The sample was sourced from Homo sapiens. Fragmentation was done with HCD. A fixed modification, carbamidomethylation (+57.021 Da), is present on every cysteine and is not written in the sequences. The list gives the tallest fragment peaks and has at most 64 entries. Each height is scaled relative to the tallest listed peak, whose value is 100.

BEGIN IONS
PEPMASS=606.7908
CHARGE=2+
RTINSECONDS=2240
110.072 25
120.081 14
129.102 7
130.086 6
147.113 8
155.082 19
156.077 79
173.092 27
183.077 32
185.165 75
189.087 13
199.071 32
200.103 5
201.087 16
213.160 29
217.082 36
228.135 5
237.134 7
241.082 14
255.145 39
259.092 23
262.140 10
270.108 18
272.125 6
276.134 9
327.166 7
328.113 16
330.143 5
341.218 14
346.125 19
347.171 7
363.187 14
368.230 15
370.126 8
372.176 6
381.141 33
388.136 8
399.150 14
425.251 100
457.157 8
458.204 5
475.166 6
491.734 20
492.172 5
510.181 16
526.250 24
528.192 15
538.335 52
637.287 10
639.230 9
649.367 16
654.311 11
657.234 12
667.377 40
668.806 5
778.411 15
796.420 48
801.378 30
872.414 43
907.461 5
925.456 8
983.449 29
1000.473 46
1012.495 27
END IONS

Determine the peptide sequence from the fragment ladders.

Neutral mass 1211.567 Da (precursor m/z 606.7908, 2+).

With water plus a proton (19.018) as the starting point, the y ladder from the C-terminus reads:
y1 156.077: +137.059 = H
y2 255.145: +99.068 = V
y3 368.230: +113.085 = L/I
y4 425.251: +57.021 = G
y5 538.335: +113.084 = L/I
y6 667.377: +129.042 = E
y7 796.420: +129.043 = E
y8 925.456: +129.036 = E
y9 1012.495: +87.039 = S
Taking the last y ion from MH+ leaves 200.08 = possibly A + E

Sequence with mass gaps: <200.08>SEEELGLVH. L stands for leucine or isoleucine, which have the same mass.

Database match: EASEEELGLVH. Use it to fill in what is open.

200.08: EA, 200.080 by calculation
Total: 1211.567 Da calculated, 1211.567 Da from the precursor.

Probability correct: 0.99
Peak labels:
- 110.072: imm(H)
- 156.077: y1
- 173.092: a2
- 183.077: b2-18
- 185.165: LV-28 internal
- 189.087: SE-28 internal
- 199.071: SE-18 internal
- 201.087: b2
- 213.160: LV internal
- 217.082: SE internal
- 237.134: y2-18
- 241.082: EE-18 internal
- 255.145: y2
- 259.092: EE internal
- 270.108: b3-18
- 328.113: SEE-18 internal
- 346.125: SEE internal
- 368.230: y3
- 370.126: EEE-18 internal
- 372.176: EEL internal
- 388.136: EEE internal
- 399.150: b4-18
- 425.251: y4
- 475.166: SEEE internal
- 528.192: b5-18
- 538.335: y5
- 649.367: y6-18
- 657.234: b6-18
- 667.377: y6
- 778.411: y7-18
- 796.420: y7
- 925.456: y8
- 1012.495: y9